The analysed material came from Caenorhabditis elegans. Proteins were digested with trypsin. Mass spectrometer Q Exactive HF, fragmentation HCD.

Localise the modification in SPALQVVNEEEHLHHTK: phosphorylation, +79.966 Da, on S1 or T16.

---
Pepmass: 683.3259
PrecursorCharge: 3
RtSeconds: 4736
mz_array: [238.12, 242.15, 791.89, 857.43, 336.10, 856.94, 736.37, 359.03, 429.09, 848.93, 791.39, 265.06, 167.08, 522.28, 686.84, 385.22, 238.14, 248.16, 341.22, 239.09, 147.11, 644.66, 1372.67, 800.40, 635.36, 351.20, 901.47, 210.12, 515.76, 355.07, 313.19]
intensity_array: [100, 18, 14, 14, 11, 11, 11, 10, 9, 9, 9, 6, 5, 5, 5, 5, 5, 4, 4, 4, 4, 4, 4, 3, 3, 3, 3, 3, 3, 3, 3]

The site that agrees with b3 at 336.10, y12^2 at 736.37 and y14^2 at 856.94 is S1 and not T16. The site is S1: S(+79.97)PALQVVNEEEHLHHTK.

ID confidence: near certain, 99%
Peak identities: [(147.11, "y1 +K"), (248.16, "y2 +T"), (385.22, "y3 +H"), (522.28, "y4 +H"), (635.36, "y5 +L"), (901.47, "y7 +EH"), (515.76, "y8^2 +E"), (1372.67, "y11 +VNE"), (686.84, "y11^2"), (736.37, "y12^2 +V"), (800.40, "y13^2 +Q"), (856.94, "y14^2 +L"), (265.06, "b2 +S(+79.97)P"), (336.10, "b3 +A"), (791.39, "y13-H2O^2"), (791.89, "y13-NH3^2"), (167.08, "b2-H3PO4"), (238.12, "b3-H3PO4"), (351.20, "b4-H3PO4"), (242.15, "LQ internal"), (313.19, "ALQ internal"), (341.22, "LQV internal")]